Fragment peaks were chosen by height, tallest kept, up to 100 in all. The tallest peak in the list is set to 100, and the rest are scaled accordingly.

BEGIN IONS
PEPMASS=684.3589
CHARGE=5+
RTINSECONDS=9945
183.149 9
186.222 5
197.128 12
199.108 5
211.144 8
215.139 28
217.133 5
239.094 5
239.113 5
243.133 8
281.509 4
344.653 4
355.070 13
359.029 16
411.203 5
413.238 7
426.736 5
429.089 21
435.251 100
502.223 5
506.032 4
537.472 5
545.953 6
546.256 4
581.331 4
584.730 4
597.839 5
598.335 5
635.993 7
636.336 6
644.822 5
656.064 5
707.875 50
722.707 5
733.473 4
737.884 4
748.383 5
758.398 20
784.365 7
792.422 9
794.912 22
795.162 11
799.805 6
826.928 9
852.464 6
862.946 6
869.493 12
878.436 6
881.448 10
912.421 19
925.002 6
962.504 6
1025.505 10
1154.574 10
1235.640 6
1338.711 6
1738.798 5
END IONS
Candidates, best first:
- ELWDETRIPLLEQAAHTPSFVDPTGRPVSR: low
Measured neutral mass: 3416.758 Da
What each peak is:
internal IP-CO 183.15
internal PV 197.13
internal TP 199.11
internal IP 211.14
a(2) 215.14
internal HT 239.11
b(2) 243.13
b(3)-H2O 411.20
y(8)-NH3(2+) 426.74
y(8)(2+) 435.25
internal DETR 502.22
internal PSFVD 546.26
internal PLLEQ 581.33
y(13)(2+) 707.88
y(14)(2+) 758.40
y(22)(3+) 792.42
y(15)(2+) 826.93
y(8)-NH3 852.46
y(8) 869.49
b(7)-H2O 912.42
b(8)-H2O 1025.51
b(10)-H2O 1235.64

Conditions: Derived from Chlorobaculum tepidum TLS. Sample conditions: material: whole cell lysate; time: 40 hours post incubation. The digest was prepared with trypsin. Frag. method: HCD.